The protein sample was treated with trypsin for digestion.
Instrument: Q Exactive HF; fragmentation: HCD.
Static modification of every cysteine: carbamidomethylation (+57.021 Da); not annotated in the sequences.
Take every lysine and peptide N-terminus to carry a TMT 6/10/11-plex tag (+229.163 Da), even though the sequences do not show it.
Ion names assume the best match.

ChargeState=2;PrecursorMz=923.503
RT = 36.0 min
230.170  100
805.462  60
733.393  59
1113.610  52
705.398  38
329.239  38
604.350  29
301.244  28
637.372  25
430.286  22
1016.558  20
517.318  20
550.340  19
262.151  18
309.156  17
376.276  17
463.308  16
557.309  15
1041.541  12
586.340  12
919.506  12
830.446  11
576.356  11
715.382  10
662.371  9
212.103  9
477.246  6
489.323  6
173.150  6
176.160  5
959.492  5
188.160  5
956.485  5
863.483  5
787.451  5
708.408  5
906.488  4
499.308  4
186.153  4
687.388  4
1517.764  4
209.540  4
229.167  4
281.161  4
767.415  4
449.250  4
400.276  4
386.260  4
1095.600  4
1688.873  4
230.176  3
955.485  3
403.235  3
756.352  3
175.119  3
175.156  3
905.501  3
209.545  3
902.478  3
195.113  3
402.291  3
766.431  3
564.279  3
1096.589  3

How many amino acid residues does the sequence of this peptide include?
Peptide length = 14 residues.

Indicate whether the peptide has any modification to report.
None to report.

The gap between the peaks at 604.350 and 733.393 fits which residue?
They sit 129.043 apart, and that matches glutamate (E) (residue mass 129.043).

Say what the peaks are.
y1 376.28; y2 463.31; y3 550.34; y4 637.37; y5 708.41; y6 805.46; y7 919.51; y8 1016.56; y9 1113.61; y9 2+ 557.31; y13 1517.76; b1 329.24; b2 430.29; b3 517.32; b4 604.35; b5 733.39; b6 830.45; b8 1041.54; y6-H2O 787.45; y7-NH3 902.48; y9-H2O 1095.60; y9-NH3 1096.59; b3-H2O 499.31; b4-H2O 586.34; b5-H2O 715.38; a1 301.24; a2 402.29; a3 489.32; a4 576.36; a5 705.40; int. PP 195.11; int. PN 212.10; int. PPN 309.16; int. PPNPA 477.25; int. PPNPAS 564.28; whole tag 230.17

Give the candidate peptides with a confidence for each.
#1 VTSSEPPNPASSSK, high

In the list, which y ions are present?
y1, y2, y3, y4, y5, y6, y7, y8, y9 and y13.

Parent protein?
UBX domain-containing protein 4 (UBXN4, Q92575), residues 446 to 459.

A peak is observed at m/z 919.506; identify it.
You are looking at y7 at m/z 919.506, which corresponds to the last 7 residues (NPASSSK), charge 1+.

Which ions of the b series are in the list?
b1, b2, b3, b4, b5, b6 and b8.